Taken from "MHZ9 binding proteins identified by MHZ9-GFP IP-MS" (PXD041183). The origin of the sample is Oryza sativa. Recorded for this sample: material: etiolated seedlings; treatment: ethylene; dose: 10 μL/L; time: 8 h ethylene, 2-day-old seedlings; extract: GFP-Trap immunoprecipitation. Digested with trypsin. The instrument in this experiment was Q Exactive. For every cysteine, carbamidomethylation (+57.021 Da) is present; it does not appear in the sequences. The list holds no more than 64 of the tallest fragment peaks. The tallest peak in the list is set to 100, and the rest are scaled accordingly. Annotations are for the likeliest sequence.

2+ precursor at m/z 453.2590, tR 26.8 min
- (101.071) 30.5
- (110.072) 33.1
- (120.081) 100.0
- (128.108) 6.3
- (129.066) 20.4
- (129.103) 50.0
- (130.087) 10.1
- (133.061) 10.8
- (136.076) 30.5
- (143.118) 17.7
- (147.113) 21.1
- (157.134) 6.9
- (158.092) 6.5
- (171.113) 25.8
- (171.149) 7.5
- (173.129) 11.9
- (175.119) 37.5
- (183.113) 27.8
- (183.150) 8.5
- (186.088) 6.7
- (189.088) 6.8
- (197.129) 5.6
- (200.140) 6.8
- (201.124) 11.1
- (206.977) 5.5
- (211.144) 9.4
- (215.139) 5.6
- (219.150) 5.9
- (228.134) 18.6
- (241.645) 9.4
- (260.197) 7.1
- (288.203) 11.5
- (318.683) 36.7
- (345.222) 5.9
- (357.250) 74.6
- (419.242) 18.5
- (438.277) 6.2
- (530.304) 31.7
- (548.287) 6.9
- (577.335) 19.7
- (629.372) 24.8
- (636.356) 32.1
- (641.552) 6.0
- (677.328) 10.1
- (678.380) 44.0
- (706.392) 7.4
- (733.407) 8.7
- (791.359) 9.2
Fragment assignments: y1 = 147.113; y2 = 260.197; y3 = 357.250; y5 = 577.335; y6 = 678.380; b2 = 129.066; b3 = 228.134; y1-H2O = 129.103; y1-NH3 = 130.087; a2 = 101.071; a3 = 200.140; immonium Y = 136.076
Shortlist:
#1 GAVTGYPLK (prob. 0.99)
PTMs: none | Calculated monoisotopic mass: 904.5018 Da | Error: +1.8 ppm | Share of listed intensity explained: 36% | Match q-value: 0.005 | Protein match: Os07g0623000 protein (P0524E08.108, A0A0P0X8S8)